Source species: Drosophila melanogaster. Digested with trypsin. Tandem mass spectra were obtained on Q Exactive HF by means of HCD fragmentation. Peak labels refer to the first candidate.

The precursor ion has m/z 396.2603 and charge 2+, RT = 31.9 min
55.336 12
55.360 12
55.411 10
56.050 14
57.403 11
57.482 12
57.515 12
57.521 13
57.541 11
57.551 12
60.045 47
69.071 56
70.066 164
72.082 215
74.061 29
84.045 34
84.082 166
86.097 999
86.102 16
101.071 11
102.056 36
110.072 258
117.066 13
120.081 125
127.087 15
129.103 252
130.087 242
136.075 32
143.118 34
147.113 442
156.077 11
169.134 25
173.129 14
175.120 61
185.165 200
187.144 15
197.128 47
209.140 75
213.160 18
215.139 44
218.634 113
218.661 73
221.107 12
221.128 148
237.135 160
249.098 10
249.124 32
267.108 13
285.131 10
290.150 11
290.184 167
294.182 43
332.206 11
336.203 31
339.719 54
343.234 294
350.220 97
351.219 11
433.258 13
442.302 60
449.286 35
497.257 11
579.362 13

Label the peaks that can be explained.
86.10 (L/I immonium), 147.11 (y1), 343.23 (y3), 110.07 (H immonium), 129.10 (y1-H2O), 130.09 (y1-NH3), 72.08 (V immonium), 185.17 (a2), 290.18 (y5++), 84.08 (K-NH3 immonium), 70.07 (P immonium), 237.14 (int. VH), 350.22 (b3), 209.14 (int. VH-CO), 442.30 (y4), 339.72 (y6++), 197.13 (int. VP), 449.29 (b4), 336.20 (int. VHV), 169.13 (int. VP-CO), 213.16 (b2), 579.36 (y5), 433.26 (int. VHVP), 332.21 (b3-H2O)

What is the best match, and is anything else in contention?
IVHVPVK
Match confidence: near certain, 98%

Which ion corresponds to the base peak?
The peak at m/z 86.097 is assigned to L/I immonium, which represents the immonium ion of leucine or isoleucine.

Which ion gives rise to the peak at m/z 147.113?
Ion: y1. m/z: 147.113. Corresponds to the last residue (K), charge 1+.

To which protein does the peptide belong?
RH04334p (Vajk2, Q8SZM2), residues 125 to 131.